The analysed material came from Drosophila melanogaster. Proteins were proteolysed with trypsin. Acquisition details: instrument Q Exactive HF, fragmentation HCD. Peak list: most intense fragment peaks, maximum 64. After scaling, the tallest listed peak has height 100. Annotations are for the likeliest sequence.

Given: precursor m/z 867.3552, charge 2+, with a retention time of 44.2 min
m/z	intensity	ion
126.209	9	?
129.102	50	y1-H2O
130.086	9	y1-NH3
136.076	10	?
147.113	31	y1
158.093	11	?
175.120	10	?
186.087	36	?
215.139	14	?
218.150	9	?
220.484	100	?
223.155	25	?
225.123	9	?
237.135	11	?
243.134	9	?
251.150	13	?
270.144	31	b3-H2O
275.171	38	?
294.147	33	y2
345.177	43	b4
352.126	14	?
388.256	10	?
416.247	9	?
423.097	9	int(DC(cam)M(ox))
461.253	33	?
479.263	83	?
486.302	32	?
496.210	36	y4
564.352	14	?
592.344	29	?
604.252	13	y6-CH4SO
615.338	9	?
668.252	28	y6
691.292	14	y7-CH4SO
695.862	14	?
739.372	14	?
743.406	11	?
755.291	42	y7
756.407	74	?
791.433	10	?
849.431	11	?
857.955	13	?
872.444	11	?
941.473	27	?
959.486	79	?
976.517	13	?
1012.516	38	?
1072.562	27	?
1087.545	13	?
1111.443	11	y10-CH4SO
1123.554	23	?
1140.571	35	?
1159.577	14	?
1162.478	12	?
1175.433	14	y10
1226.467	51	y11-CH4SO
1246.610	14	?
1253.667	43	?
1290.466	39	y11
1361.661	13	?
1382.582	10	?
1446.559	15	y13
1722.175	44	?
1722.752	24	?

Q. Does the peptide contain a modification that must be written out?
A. Reportable modification: yes; carbamidomethylation on C7, oxidation on M8 and oxidation on M15.

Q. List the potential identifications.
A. SSLGVDC(cam)M(ox)LSGDSDM(ox)K
Probability: 99%

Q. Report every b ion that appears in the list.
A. b4.

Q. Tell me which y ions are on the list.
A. y1, y2, y4, y6, y7, y10, y11 and y13.